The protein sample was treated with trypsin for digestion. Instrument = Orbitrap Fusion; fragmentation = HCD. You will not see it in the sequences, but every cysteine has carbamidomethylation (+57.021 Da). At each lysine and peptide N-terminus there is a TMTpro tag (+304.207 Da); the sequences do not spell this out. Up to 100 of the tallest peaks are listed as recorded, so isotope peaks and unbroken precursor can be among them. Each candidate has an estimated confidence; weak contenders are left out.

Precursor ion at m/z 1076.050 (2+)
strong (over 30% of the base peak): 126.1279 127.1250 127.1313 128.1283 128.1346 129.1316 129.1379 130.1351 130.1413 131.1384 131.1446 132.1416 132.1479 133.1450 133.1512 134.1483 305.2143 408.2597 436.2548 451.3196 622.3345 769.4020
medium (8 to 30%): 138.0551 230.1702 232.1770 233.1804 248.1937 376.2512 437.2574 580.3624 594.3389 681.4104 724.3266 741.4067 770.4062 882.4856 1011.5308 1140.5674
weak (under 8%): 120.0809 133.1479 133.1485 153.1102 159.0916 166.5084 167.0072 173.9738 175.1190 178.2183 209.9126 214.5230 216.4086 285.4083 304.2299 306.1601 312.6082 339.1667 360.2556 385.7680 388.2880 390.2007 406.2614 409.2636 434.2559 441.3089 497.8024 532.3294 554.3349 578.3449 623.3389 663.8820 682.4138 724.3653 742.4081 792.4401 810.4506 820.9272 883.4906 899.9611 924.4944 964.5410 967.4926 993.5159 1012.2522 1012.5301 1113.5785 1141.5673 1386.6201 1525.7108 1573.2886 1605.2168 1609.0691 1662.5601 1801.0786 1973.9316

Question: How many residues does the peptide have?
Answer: Its length is 12 residues.

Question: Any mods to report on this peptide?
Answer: No modification to report.

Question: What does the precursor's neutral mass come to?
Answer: With 1.00728 as the proton mass, (m/z − 1.00728) × 2 = 2150.085 Da.

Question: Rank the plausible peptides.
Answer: MWFLEESNETEK
Est. probability: 0.99

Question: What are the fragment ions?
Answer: 451.32 y1 | 580.36 y2 | 681.41 y3 | 810.45 y4 | 924.49 y5 | 436.25 b1 | 622.33 b2 | 769.40 b3 | 882.49 b4 | 1011.53 b5 | 1140.57 b6 | 792.44 y4-H2O | 993.52 b5-H2O | 408.26 a1 | 594.34 a2 | 741.41 a3 | 390.20 internal-FLE | 120.08 imm F | 159.09 imm W | 305.21 cleaved tag | 126.13 reporter ion | 127.13 reporter ion | 127.13 reporter ion | 128.13 reporter ion | 128.13 reporter ion | 129.13 reporter ion | 129.14 reporter ion | 130.14 reporter ion | 130.14 reporter ion | 131.14 reporter ion | 131.14 reporter ion | 132.14 reporter ion | 132.15 reporter ion | 133.15 reporter ion | 133.15 reporter ion | 133.15 reporter ion | 133.15 reporter ion | 134.15 reporter ion | 409.26 a1 isotope | 437.26 b1 isotope | 623.34 b2 isotope | 682.41 y3 isotope | 742.41 a3 isotope | 770.41 b3 isotope | 883.49 b4 isotope | 1012.53 b5 isotope | 1141.57 b6 isotope

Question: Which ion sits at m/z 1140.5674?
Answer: m/z 1140.5674: b6, the first 6 residues (MWFLEE), charge 1+.

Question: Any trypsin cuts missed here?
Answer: There are none.

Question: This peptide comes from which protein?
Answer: Vacuolar protein sorting 13 homolog A (Vps13a, A0A8I5ZVN0), residues 1690 to 1701 (other genes whose proteins hold it: 1).